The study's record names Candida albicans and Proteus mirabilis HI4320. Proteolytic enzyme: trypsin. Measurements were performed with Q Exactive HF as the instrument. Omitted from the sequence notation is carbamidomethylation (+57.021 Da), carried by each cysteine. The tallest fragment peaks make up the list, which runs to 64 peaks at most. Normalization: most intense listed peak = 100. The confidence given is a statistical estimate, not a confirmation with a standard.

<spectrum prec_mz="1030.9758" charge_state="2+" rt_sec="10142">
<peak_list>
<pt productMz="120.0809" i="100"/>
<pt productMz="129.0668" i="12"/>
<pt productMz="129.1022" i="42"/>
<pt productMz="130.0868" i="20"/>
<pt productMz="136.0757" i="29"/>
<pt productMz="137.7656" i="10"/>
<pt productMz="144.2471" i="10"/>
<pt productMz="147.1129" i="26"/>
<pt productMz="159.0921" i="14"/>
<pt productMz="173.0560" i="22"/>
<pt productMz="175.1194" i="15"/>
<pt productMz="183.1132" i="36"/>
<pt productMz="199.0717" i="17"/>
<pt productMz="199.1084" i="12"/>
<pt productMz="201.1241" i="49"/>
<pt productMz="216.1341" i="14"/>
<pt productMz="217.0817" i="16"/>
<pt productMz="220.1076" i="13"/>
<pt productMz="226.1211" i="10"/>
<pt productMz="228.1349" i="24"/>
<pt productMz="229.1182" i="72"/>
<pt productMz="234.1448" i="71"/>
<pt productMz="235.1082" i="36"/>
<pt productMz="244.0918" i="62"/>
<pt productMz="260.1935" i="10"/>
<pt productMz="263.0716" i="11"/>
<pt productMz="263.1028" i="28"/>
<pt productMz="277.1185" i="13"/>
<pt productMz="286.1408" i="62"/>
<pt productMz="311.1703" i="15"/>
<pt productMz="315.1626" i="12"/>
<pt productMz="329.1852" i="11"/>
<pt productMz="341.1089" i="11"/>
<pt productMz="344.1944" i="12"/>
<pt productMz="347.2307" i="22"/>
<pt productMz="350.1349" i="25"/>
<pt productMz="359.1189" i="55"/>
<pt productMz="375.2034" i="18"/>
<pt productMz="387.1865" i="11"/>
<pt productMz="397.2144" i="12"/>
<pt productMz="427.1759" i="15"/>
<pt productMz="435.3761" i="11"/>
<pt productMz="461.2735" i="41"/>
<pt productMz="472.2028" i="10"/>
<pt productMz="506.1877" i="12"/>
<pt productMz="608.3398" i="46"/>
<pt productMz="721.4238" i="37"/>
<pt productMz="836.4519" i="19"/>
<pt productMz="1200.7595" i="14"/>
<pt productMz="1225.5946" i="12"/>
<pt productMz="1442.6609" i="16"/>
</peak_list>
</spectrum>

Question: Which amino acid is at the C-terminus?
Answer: Lysine, i.e. K.

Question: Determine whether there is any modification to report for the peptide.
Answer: Yes: deamidation on N2.

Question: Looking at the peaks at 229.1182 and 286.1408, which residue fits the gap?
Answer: The gap amounts to 57.0226; the matching residue is glycine (G) at residue mass 57.0215.

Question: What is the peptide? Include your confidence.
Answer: IN[+0.9840]GADFSDFEQDLFNLSK
Reliability: 95%

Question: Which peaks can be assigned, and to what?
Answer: {"F immonium": 120.0809, "internal GA": 129.0668, "y1-H2O": 129.1022, "y1-NH3": 130.0868, "y1": 147.1129, "internal N[+0.9840]G": 173.0560, "a2": 201.1241, "y2-H2O": 216.1341, "internal NL": 228.1349, "b2": 229.1182, "y2": 234.1448, "internal FS": 235.1082, "internal QD": 244.0918, "internal DF": 263.1028, "internal FE": 277.1185, "b3": 286.1408, "y3": 347.2307, "internal DFS": 350.1349, "internal N[+0.9840]GAD": 359.1189, "internal LFN": 375.2034, "y4": 461.2735, "b5": 472.2028, "y5": 608.3398, "y6": 721.4238, "y7": 836.4519}

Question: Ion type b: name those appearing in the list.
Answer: b2, b3 and b5.

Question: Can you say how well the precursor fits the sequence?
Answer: Using the theoretical m/z of 1030.9760, one obtains an error of -0.2 ppm.